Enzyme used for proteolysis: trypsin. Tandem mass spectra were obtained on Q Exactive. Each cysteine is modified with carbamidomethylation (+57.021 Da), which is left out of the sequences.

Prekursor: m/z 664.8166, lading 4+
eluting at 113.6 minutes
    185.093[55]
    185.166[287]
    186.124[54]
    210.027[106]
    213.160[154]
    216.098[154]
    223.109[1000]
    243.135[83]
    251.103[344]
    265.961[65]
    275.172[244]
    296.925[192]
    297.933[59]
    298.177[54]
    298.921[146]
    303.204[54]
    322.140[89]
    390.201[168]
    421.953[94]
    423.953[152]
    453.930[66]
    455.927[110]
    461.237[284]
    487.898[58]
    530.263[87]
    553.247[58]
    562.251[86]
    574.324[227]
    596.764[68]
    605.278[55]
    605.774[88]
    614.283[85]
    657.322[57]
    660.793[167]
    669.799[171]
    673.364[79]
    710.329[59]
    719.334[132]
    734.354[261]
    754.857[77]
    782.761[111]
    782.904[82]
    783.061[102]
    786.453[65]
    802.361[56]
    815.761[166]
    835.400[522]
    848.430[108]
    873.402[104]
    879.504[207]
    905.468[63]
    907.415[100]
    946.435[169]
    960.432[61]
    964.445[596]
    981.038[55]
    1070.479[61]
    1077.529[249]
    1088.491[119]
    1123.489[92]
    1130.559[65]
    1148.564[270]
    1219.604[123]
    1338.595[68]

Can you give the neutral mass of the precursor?
By the relation M = (m/z − 1.00728) × 4, M is 2655.237 Da.

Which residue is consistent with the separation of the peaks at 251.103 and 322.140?
With a residue mass of 71.037, alanine (A) matches the gap of 71.037.

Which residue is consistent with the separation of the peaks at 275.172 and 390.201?
Between the peaks lies a gap of 115.029, matching aspartate (D), for which the residue mass is 115.027.

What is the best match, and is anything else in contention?
SYAGKIDGDSESQVAAIETCIADGAK (prob. 99%)

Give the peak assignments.
- 275.172: y3
- 390.201: y4
- 461.237: y5
- 574.324: y6
- 734.354: y7
- 835.400: y8
- 964.445: y9
- 1077.529: y10
- 1148.564: y11
- 1219.604: y12
- 251.103: b2
- 322.140: b3
- 907.415: b9
- 1123.489: b11
- 562.251: b11(2+)
- 605.774: b12(2+)
- 1338.595: b13
- 669.799: b13(2+)
- 719.334: b14(2+)
- 754.857: b15(2+)
- 946.435: y9-H2O
- 530.263: y10-H2O(2+)
- 1130.559: y11-H2O
- 553.247: b11-H2O(2+)
- 596.764: b12-H2O(2+)
- 660.793: b13-H2O(2+)
- 710.329: b14-H2O(2+)
- 223.109: a2
- 186.124: GK internal
- 216.098: SQ internal
- 243.135: IE internal

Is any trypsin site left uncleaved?
The missed-cleavage count is 1, with no cut after K5.

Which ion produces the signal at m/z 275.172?
m/z 275.172 = y3; the last 3 residues (GAK), charge 1+.

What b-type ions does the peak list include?
b2, b3, b9, b11, b12, b13, b14 and b15.